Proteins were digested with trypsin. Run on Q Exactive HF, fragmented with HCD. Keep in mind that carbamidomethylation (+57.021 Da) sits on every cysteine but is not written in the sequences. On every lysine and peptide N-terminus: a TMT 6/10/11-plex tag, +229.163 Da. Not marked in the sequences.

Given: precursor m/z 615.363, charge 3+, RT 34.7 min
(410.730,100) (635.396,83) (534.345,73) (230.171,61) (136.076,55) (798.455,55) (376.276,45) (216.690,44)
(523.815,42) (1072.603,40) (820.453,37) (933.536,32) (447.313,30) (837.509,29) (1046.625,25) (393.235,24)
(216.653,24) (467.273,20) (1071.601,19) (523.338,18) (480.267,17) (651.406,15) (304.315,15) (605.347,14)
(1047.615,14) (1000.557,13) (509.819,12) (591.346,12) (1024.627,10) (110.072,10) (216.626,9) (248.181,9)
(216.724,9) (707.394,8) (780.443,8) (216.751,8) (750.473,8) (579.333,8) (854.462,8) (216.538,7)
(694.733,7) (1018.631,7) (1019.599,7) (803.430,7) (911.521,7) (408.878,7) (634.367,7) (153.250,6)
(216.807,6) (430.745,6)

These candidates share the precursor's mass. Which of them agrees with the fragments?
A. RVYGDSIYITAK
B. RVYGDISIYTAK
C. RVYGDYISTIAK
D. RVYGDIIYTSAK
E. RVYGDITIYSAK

D fits best. The number of matched b and y ions is 5 for A, 7 for B, 5 for C, 13 for D and 8 for E.

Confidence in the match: confident
Fragment assignments:
y1: 376.276
y2: 447.313
y3: 534.345
y4: 635.396
y5: 798.455
y7: 1024.627
b5: 820.453
b5^2: 410.730
b6: 933.536
b6^2: 467.273
b7: 1046.625
b7^2: 523.815
b8^2: 605.347
y5-H2O: 780.443
b5-NH3: 803.430
a7: 1018.631
Y immonium: 136.076
tag ion: 230.171